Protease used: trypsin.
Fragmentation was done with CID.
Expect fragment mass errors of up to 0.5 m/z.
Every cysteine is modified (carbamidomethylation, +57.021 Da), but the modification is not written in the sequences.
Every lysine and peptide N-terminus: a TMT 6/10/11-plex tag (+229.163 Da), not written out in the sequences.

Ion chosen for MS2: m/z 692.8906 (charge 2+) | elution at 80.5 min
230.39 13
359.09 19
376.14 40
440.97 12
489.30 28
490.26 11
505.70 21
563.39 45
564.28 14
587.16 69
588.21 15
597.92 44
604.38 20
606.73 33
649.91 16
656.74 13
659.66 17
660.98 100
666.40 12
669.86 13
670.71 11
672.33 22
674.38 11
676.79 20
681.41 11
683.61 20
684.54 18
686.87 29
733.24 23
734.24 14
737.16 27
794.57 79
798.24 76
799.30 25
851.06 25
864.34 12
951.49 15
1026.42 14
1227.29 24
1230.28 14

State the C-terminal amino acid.
K, lysine.

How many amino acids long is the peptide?
Its length is 8 residues.

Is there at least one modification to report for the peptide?
No, none to report.

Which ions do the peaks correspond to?
- 376.14: y1 +K
- 798.24: y5
- 1026.42: y7 +LD
- 359.09: b1 +E
- 587.16: b3 +LD
- 674.38: b4 +S
- 683.61: prec-H2O 2+
- 588.21: b3 isotope
- 799.30: y5 isotope

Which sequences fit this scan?
ELDSFTSK 0.95

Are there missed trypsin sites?
None present.